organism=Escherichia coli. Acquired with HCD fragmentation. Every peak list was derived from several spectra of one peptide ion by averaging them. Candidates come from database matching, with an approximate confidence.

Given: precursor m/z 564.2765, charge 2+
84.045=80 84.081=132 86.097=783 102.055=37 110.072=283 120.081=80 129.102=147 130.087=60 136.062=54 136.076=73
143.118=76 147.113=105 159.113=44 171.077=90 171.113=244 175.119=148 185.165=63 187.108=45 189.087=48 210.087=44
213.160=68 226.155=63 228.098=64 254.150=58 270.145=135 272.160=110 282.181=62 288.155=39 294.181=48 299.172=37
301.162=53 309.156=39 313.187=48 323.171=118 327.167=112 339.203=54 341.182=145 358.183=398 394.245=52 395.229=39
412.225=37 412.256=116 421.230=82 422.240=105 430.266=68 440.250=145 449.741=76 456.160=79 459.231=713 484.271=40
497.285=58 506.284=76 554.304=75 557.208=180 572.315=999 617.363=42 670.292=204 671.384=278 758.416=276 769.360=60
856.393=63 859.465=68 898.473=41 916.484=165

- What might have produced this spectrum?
  LGTSVLTGGS(+79.97)R
Confidence: 99%

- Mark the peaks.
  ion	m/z
y1	175.119
y4	456.160
y5	557.208
y6	670.292
y7	769.360
y8	856.393
b2	171.113
b3	272.160
y3-H3PO4	301.162
y4-H3PO4	358.183
y5-H3PO4	459.231
y6-H3PO4	572.315
y7-H3PO4	671.384
y8-H3PO4	758.416
y9-H3PO4	859.465
y10-H3PO4	916.484
b3-H2O	254.150
b4-H2O	341.182
b5-H2O	440.250
a2	143.118
int(SV-CO)	159.113
int(TS-H2O)	171.077
int(VL-CO)	185.165
int(SV)	187.108
int(TS)	189.087
int(VL)	213.160
int(TSV-H2O)	270.145
int(TSV)	288.155
immonium L/I	86.097

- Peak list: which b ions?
  b2 and b3.

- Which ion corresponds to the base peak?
  m/z 572.315 is due to y6-H3PO4, that is, the last 6 residues (LTGGSR), charge 1+ after loss of phosphoric acid.